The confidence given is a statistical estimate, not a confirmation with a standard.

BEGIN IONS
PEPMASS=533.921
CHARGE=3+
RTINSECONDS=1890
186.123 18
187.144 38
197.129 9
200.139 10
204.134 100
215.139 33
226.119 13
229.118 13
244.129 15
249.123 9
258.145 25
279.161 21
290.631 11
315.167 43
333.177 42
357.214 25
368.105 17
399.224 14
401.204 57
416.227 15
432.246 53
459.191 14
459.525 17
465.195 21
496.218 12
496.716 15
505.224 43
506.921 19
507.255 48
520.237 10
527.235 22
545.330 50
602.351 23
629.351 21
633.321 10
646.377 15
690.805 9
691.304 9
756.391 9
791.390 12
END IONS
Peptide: M(ox)GPPSFSDSRFDLK
Posterior probability: 60%
Measured neutral mass: 1598.741 Da
Peak annotations: 357.214 -> y3-H2O

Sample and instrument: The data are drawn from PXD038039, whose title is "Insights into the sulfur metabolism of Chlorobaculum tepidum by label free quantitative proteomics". The biological material was derived from Chlorobaculum tepidum TLS. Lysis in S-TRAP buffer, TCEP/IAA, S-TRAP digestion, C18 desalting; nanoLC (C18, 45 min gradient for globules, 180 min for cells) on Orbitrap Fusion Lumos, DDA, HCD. Proteins were proteolysed with trypsin. Which fragmentation method? HCD.